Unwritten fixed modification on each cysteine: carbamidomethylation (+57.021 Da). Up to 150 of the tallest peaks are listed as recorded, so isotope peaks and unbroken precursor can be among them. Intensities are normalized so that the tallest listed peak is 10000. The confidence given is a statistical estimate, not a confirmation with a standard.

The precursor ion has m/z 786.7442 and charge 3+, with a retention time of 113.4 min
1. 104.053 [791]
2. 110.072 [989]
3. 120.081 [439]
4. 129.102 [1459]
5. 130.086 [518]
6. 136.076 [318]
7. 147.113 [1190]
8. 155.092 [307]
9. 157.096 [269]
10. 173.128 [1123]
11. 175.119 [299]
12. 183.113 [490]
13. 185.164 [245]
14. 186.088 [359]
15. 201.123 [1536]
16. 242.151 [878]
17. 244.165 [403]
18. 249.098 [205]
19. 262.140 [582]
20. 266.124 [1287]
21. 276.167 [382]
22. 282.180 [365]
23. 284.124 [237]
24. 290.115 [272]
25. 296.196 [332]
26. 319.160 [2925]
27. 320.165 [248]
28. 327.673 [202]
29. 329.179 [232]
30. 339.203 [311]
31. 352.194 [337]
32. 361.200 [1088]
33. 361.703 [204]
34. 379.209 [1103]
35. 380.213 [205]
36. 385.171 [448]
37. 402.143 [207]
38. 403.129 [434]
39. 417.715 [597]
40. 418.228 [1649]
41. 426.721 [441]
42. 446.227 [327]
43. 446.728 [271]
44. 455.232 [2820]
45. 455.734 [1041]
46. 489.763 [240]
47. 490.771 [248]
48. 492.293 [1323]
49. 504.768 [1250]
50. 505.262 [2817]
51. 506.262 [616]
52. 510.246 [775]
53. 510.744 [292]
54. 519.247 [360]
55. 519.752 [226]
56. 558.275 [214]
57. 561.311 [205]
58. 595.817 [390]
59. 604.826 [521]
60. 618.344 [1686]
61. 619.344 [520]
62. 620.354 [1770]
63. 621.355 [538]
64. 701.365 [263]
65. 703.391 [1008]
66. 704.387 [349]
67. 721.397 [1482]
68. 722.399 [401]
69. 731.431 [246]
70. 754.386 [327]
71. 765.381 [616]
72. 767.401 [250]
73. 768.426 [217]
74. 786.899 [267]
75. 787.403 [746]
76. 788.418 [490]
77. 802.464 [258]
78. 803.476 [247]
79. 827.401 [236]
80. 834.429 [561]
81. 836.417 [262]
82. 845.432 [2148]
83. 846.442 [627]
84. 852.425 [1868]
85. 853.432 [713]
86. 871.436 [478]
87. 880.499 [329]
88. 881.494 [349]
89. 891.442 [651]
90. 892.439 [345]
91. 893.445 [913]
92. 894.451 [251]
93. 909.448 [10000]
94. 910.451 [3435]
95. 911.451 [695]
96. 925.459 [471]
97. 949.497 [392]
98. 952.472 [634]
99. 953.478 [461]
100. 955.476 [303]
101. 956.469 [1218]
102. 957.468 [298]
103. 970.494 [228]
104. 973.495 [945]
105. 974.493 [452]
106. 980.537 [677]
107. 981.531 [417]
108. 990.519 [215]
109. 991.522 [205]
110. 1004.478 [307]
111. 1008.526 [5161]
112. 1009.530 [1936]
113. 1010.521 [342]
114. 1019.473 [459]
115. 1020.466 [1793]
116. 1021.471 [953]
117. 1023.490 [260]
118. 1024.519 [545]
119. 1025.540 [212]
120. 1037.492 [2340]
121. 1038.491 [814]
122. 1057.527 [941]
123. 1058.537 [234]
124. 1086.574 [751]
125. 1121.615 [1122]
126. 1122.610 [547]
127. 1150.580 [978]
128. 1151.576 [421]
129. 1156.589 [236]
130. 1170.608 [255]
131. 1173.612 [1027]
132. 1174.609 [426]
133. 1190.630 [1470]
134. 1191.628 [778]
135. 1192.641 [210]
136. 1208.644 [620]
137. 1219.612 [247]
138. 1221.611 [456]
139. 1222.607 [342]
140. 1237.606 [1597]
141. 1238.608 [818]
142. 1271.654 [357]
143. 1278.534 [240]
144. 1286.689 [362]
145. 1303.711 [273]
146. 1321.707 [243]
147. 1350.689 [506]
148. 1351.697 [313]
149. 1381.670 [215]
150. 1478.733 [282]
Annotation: 147.113: y1 +K | 262.140: y2 +D | 319.160: y3 +G | 418.228: y4 +V | 505.262: y5 +S | 618.344: y6 +L | 765.381: y7 +M[+15.9949] | 1037.492: y10 +QGS | 519.247: y10++ | 1150.580: y11 +L | 1237.606: y12 +S | 1350.689: y13 +L | 990.519: y19++ | 266.124: b2 +HQ | 379.209: b3 +I | 492.293: b4 +L | 620.354: b5 +Q | 721.397: b6 +T | 361.200: b6++ | 852.425: b7 +M | 426.721: b7++ | 909.448: b8 +G | 455.232: b8++ | 1008.526: b9 +V | 504.768: b9++ | 1121.615: b10 +L | 561.311: b10++ | 1208.644: b11 +S | 604.826: b11++ | 1321.707: b12 +L | 129.102: y1-H2O | 130.086: y1-NH3 | 845.432: y9-CH4SO | 973.495: y10-CH4SO | 1019.473: y10-H2O | 1020.466: y10-NH3 | 510.246: y10-H2O++ | 1086.574: y11-CH4SO | 1173.612: y12-CH4SO | 1219.612: y12-H2O | 1286.689: y13-CH4SO | 925.459: y18-NH3++ | 249.098: b2-NH3 | 703.391: b6-H2O | 352.194: b6-H2O++ | 834.429: b7-H2O | 417.715: b7-H2O++ | 891.442: b8-H2O | 446.227: b8-H2O++ | 1190.630: b11-H2O | 595.817: b11-H2O++ | 1303.711: b12-H2O | 788.418: b15-H2O++ | 980.537: a9 | 157.096: internal GV | 173.128: internal LS-CO | 183.113: internal LS-H2O | 186.088: internal QG | 201.123: internal LS | 242.151: internal QI | 290.115: internal TMG | 329.179: internal SLQ | 104.053: immonium M | 110.072: immonium H | 320.165: y3 iso1 | 361.703: b6++ iso1 | 380.213: b3 iso1 | 446.728: b8-H2O++ iso1 | 455.734: b8++ iso1 | 506.262: y5 iso1 | 510.744: y10-H2O++ iso1 | 519.752: y10++ iso1 | 619.344: y6 iso1 | 621.355: b5 iso1 | 722.399: b6 iso1 | 846.442: y9-CH4SO iso1 | 853.432: b7 iso1 | 892.439: b8-H2O iso1 | 910.451: b8 iso1 | 911.451: b8 iso2 | 974.493: y10-CH4SO iso1 | 1009.530: b9 iso1 | 1021.471: y10-NH3 iso1 | 1038.491: y10 iso1 | 1122.610: b10 iso1 | 1151.576: y11 iso1 | 1174.609: y12-CH4SO iso1 | 1191.628: b11-H2O iso1 | 1192.641: b11-H2O iso2 | 1238.608: y12 iso1 | 1351.697: y13 iso1
Matches:
1) HQILQTMGVLSLQGSM[+15.9949]LSVGDK, probability 0.99
Mods: oxidation on M16
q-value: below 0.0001
Protein match: Pulmonary surfactant-associated protein A (Sftpa1, P35242)
Organism: Mus musculus
Order not shown by the fragments: H1-Q2, Q13-S15

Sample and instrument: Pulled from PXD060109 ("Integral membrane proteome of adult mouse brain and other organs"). The sample derives from Mus musculus. The sample: genotype: wild type; material: lung; extract: integral membrane fraction (carbonate-extracted); time: adult. Protein digestion was performed with trypsin.